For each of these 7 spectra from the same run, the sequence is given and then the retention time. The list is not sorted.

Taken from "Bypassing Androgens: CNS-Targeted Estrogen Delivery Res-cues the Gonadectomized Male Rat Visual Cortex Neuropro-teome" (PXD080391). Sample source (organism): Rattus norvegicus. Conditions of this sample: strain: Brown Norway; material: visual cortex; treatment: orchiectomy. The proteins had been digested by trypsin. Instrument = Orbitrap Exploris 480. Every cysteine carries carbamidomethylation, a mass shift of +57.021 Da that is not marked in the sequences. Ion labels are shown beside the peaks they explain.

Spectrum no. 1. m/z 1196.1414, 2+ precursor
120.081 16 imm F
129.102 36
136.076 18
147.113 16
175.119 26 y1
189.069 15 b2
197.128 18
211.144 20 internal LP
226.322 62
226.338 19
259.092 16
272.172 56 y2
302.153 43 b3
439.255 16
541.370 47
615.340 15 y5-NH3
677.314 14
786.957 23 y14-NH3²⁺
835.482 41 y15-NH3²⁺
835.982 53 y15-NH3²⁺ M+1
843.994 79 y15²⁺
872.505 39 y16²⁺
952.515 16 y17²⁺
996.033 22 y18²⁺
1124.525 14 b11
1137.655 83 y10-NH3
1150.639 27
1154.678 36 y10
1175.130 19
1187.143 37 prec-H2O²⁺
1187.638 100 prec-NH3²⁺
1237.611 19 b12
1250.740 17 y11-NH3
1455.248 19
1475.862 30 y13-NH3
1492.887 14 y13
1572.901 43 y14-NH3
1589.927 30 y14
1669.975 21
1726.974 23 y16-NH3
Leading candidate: MGLVSCGPPPQLPLAQIFGRPR - 0.99
tR = 88.1 min

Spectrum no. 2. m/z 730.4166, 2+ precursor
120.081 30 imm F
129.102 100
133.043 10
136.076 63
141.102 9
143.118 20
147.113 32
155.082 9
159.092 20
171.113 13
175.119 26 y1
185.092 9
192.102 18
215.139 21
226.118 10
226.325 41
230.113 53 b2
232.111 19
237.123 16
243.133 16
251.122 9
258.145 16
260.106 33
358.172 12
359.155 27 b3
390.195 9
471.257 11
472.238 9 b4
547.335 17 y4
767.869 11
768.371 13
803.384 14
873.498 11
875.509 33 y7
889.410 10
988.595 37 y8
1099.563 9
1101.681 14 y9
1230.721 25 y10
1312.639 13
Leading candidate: TQEILSQLPFKR - 0.99
tR = 59.2 min

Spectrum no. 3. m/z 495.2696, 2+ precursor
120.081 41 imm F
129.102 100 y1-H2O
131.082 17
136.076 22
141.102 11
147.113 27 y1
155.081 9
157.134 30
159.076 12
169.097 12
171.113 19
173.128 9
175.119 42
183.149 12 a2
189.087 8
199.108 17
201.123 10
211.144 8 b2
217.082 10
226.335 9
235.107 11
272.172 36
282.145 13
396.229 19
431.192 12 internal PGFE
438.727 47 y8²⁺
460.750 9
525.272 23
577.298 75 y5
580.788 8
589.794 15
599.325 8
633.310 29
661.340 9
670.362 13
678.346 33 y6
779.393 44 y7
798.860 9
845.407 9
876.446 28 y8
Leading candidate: IPTTPGFEK - 0.99
tR = 40.5 min

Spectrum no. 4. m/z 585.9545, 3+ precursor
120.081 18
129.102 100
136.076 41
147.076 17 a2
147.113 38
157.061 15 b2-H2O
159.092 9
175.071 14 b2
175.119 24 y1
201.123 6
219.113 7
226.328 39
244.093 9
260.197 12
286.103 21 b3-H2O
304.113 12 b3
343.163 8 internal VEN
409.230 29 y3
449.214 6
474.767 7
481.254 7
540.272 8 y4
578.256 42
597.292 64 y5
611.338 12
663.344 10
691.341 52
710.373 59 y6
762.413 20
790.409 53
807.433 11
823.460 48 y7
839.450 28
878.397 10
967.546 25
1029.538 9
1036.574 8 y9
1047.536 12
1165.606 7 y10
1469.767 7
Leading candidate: SSEMGVENVILGMPHR - 0.99
Probably mixed in: RYEEIVKEVSTYIK (3+, m/z 586.32): y1 at 147.113, y2 at 260.197, b3 at 449.214, b4 at 578.256, y5 at 611.338, b5 at 691.341, b6 at 790.409, y7 at 839.450, y8 at 967.546
tR = 67.0 min

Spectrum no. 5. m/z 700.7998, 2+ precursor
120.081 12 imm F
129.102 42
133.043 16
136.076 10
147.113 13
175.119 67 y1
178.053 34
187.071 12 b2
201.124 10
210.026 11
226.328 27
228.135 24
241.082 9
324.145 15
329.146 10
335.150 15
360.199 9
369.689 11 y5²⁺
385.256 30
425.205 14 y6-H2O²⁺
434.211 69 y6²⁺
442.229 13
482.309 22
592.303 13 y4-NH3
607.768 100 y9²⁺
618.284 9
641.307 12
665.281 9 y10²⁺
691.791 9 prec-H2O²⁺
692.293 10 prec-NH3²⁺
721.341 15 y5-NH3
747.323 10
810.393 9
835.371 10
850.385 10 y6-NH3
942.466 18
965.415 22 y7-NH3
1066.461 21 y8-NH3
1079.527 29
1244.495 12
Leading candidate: ADMTDEEFMRR - 0.99
tR = 43.1 min

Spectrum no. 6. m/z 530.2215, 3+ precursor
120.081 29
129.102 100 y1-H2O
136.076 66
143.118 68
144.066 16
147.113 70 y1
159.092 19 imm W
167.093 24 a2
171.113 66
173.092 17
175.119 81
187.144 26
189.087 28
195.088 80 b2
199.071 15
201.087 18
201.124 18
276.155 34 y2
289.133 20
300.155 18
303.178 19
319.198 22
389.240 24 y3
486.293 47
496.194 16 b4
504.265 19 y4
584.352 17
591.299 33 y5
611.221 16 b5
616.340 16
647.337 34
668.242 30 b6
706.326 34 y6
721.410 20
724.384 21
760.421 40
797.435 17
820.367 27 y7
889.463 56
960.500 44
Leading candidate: GHWDDGTNDSDLEK - 0.99
Probably mixed in: VAELNDVTAK (2+, m/z 530.29): b2 at 171.113, b3 at 300.155, y3 at 319.198, y6 at 647.337, y7 at 760.421, y8 at 889.463, y9 at 960.500
tR = 34.5 min

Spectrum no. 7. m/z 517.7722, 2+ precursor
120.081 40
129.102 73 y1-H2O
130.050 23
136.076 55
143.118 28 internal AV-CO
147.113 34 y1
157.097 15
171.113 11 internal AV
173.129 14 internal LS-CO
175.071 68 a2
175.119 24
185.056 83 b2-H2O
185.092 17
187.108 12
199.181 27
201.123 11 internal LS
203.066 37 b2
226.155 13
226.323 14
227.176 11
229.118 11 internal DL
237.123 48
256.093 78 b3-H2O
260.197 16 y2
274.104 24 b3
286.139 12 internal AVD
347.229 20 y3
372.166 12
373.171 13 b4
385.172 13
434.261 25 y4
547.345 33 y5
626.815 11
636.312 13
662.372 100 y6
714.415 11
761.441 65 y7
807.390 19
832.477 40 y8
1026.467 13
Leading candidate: DSAVDLSSLK - 0.99
tR = 52.0 min